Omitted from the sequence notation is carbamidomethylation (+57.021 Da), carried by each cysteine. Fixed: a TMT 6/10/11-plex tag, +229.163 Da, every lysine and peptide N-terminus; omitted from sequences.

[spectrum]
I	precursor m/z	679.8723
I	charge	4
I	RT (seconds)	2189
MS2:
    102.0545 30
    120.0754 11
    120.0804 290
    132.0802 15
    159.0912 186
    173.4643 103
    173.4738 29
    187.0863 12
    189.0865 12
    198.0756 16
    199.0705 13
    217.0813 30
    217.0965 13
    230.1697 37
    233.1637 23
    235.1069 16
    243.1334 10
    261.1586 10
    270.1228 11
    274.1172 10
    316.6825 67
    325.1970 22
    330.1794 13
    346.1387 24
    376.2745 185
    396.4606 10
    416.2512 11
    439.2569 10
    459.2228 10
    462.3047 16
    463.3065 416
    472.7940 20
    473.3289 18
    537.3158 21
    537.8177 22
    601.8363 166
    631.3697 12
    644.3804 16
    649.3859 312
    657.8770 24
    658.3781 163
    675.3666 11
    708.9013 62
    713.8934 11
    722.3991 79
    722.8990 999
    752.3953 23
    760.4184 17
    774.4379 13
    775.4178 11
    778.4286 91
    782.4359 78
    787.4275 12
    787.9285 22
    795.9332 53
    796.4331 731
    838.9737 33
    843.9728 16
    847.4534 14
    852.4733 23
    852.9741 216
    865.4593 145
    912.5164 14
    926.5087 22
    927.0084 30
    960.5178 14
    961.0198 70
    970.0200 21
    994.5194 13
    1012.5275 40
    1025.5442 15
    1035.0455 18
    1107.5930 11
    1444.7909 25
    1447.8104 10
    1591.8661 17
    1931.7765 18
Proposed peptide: DKEIEELEFLFSEWSK 99%
Mods: only the fixed ones | Elemental formula: C118[13C]12H197N22[15N]3O37 | Calculated monoisotopic mass: 2715.4616 Da | Share of listed intensity explained: 86% | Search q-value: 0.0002 | Protein: Sugar phosphate phosphatase (CTHT_0068600, G0SH40) | Position in protein: 329-344 | Species: Chaetomium thermophilum | Precursor neutral mass: 2715.460 Da | Order not fixed by the main ion series: D1-E3
Fragment annotation: Imm-E at 102.05; Imm-F at 120.08; Imm-W at 159.09; int(SE-CO) at 189.09; int(SE-H2O) at 199.07; int(SE) at 217.08; int(FS-H2O) at 217.10; tag ion at 230.17; int(FL-CO) at 233.16; int(FS) at 235.11; int(EI) at 243.13; int(FL) at 261.16; int(WS) at 274.12; y3-NH3++ at 316.68; y3++ at 325.20; y1 at 376.27; b3++ at 416.25; y2 at 463.31; b4++ at 472.79; b5++ at 537.32; b5++ 13C at 537.82; b6++ at 601.84; y3-H2O at 631.37; y3 at 649.39; b7++ at 658.38; parent-H2O++++ at 675.37; b8-H2O++ at 713.89; b8++ at 722.90; y4-H2O at 760.42; y4 at 778.43; b9-H2O++ at 787.43; b9-H2O++ 13C at 787.93; b9++ at 796.43; b10-H2O++ at 843.97; y5-H2O at 847.45; b10++ at 852.97; y5 at 865.46; b11++ at 926.51; b11++ 13C at 927.01; b12-H2O++ at 961.02; b12++ at 970.02; y6-H2O at 994.52; y6 at 1012.53; b13-H2O++ at 1025.54; y7-H2O at 1107.59; b8 at 1444.79; b9 at 1591.87

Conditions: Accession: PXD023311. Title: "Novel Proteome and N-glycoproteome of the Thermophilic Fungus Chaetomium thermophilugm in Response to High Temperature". Sample organism: Thermochaetoides thermophila. Sample conditions: strain: CGMCC 3.17990; material: mycelium; medium: CCM medium; time: 3 days growth; temperature: 30, 50 and 55 °C mixed in one TMT set; fraction: 15. Digest: trypsin. Acquisition: HCD on Q Exactive Plus.